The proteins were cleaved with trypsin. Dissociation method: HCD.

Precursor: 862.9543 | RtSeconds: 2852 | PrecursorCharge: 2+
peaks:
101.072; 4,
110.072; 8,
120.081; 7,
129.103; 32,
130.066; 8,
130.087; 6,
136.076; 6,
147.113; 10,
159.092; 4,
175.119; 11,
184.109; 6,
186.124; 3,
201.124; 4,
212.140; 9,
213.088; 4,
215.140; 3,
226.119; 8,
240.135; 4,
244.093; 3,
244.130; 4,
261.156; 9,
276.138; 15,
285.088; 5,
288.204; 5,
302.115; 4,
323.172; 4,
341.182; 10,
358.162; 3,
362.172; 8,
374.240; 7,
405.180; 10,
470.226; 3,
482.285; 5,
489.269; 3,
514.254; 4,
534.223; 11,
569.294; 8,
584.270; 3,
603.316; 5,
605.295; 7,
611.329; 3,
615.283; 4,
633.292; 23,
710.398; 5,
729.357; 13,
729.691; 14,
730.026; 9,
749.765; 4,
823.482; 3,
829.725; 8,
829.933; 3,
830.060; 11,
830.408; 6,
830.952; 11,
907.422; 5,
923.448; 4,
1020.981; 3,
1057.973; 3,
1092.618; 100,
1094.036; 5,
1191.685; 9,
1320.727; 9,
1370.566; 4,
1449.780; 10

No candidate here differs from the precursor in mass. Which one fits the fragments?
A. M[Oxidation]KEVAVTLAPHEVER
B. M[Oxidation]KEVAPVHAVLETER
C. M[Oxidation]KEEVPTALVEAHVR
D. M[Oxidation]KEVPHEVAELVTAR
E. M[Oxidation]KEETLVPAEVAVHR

C, sequence M[Oxidation]KEEVPTALVEAHVR. Ion matches (b and y): 6 for A, 6 for B, 13 for C, 6 for D and 9 for E.

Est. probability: 99%
Matched peaks:
110.072  immonium H
175.119  y1
212.140  b2-CH4SO
276.138  b2
341.182  b3-CH4SO
358.162  internal-EEV
405.180  b3
470.226  b4-CH4SO
482.285  y4
534.223  b4
569.294  b5-CH4SO
605.295  a5
611.329  y5
615.283  b5-H2O
633.292  b5
710.398  y6
823.482  y7
830.952  p-CH4SO^2
1092.618  y10
1191.685  y11
1320.727  y12
1449.780  y13